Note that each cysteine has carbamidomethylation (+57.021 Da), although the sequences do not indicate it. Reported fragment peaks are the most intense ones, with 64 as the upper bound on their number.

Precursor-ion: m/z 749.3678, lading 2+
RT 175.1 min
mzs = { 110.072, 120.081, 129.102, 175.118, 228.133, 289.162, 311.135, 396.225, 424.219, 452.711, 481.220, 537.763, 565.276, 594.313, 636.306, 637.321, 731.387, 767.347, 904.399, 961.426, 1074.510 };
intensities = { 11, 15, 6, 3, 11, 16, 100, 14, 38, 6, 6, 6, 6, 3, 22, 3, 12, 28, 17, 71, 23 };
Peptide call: [Gln->pyro-Glu]-QAQLLGHMAFEGGR - 99%
Chemical formula: C65H100N20O19S
Theoretical neutral mass: 1496.7194 Da
Share of listed intensity explained: 95%
Backbone bonds with an ion: 9 of 13
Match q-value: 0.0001
Stretches of unproven order: Q1-Q3, F10-E11
Fragment matches: 110.072: Imm-H, 120.081: Imm-F, 175.118: y1, 289.162: y3, 311.135: b3, 396.225: a4, 424.219: b4, 452.711: y8++, 481.220: y9++, 537.763: y10++, 565.276: y5, 594.313: b6, 636.306: y6, 731.387: b7, 767.347: y7, 904.399: y8, 961.426: y9, 1074.510: y10

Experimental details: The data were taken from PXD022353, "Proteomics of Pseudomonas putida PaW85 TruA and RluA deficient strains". Taxonomy: Pseudomonas putida KT2440. The sample: strain: PaW85 (KT2440 isogenic); material: whole cells; genotype: truA deletion; medium: M9 glucose + casamino acids; time: mid-log phase. Cleaved with trypsin. The data come from LTQ Orbitrap XL.